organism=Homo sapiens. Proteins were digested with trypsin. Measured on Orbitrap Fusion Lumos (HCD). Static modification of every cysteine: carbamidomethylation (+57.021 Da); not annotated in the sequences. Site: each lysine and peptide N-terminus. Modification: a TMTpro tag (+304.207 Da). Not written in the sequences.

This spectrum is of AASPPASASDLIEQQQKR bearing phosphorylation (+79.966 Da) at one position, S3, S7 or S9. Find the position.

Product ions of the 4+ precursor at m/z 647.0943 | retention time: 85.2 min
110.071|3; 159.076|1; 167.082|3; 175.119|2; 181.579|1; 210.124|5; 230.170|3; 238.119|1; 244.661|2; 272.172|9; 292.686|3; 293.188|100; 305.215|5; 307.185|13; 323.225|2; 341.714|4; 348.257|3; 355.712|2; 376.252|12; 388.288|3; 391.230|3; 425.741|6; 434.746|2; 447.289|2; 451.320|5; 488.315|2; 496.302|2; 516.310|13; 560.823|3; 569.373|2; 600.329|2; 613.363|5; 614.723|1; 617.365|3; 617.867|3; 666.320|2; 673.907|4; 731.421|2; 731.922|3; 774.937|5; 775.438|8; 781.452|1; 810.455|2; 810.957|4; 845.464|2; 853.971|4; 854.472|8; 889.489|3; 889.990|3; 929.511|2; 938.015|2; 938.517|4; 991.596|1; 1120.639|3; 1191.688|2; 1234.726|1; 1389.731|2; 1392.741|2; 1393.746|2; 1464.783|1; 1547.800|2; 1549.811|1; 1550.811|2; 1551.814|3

AAS(ph)PPASASDLIEQQQKR, with S3 as the site. S3 fits y12++ at 853.971, y13++ at 889.489 and y14++ at 938.015; the alternative, S7, fails to. Evidence: y10++ at 774.937, y12++ at 853.971 and y13++ at 889.489. Fits S3. Does not fit S9.

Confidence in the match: very high, 99%
Fragment matches: 175.119 (y1), 991.596 (y5), 496.302 (y5++), 1120.639 (y6), 560.823 (y6++), 617.365 (y7++), 673.907 (y8++), 731.421 (y9++), 774.937 (y10++), 810.455 (y11++), 853.971 (y12++), 889.489 (y13++), 938.015 (y14++), 376.252 (b1), 447.289 (b2), 845.464 (y12-NH3++), 929.511 (y14-NH3++), 516.310 (b3-H3PO4), 613.363 (b4-H3PO4), 781.452 (b6-H3PO4), 348.257 (a1), 305.215 (cleaved tag), 617.867 (y7++ isotope), 731.922 (y9++ isotope), 775.438 (y10++ isotope), 854.472 (y12++ isotope), 889.990 (y13++ isotope), 938.517 (y14++ isotope)